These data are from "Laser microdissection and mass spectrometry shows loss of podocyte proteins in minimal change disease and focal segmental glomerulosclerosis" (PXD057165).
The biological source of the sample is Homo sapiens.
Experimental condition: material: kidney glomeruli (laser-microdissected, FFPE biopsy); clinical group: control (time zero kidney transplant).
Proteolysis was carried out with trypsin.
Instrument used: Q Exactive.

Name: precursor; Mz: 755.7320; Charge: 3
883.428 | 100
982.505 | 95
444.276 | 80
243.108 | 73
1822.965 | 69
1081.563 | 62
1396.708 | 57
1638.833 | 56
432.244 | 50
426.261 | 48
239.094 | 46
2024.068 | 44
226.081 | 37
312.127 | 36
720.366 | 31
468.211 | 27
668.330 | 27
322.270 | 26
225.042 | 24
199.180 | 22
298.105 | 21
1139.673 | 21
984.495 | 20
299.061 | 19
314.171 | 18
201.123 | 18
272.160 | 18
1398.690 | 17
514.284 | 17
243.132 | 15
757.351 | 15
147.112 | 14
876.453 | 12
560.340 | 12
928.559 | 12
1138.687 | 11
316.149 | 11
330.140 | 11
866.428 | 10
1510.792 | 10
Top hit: NQSIAIELSDLVVYC(+57.02)KPTSK - 0.99
PTMs: carbamidomethylation on C15 | Source protein: 1-phosphatidylinositol 4,5-bisphosphate phosphodiesterase gamma-2 (PLCG2, P16885) | Taxon: Homo sapiens | Observed mass: 2264.174 Da
Peaks accounted for:
147.112	y(1)+
432.244	y(4)+
560.340	y(5)+
720.366	y(6)+
883.428	y(7)+
982.505	y(8)+
1081.563	y(9)+
1396.708	y(12)+
1638.833	y(14)+
876.453	y(15)++
1822.965	y(16)+
243.108	b(2)+
330.140	b(3)+
272.160	y(5)-NH3++
226.081	b(2)-NH3+
312.127	b(3)-H2O+
201.123	internal SI
243.132	internal IE
314.171	internal AIE
316.149	internal LSD